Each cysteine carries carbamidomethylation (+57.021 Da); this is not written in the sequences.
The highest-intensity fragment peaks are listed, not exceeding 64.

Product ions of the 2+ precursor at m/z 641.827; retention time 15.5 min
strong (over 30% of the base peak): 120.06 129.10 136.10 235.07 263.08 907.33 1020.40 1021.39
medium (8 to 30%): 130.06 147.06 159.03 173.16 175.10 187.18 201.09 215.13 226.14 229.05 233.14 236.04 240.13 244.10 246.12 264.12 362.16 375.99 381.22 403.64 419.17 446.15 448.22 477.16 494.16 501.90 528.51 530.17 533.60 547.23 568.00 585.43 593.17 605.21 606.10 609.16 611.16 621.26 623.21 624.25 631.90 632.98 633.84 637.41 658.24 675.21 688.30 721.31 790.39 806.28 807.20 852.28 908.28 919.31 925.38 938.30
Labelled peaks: 235.07: a2, 1020.40: y9, 263.08: b2, 907.33: y8, 129.10: y1-H2O, 1021.39: y9 iso1, 806.28: y7, 632.98: prec-H2O++, 908.28: y8 iso1, 147.06: y1, 419.17: y4, 658.24: y6-NH3, 547.23: y5, 675.21: y6, 403.64: y7++, 807.20: y7 iso1, 530.17: y5-NH3, 477.16: b4, 362.16: y3
Matches: {"YVITMQQGSQK": "99%"}
Mods: none | Elemental formula: C55H91N15O18S | Calculated monoisotopic mass: 1281.6387 Da | Matched intensity: 48% | Bonds covered: 8 of 10 | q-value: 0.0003 | Precursor neutral mass: 1281.639 Da | Order not fixed by the main ion series: Y1-V2, S9-Q10

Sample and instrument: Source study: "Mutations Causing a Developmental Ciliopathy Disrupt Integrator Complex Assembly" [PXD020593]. Species in the dataset: Drosophila melanogaster and Homo sapiens. Sample conditions: strain: S2. The proteins had been digested by trypsin. Spectra were acquired on Orbitrap Fusion. MS2 resolution: low (0.5 m/z tolerance).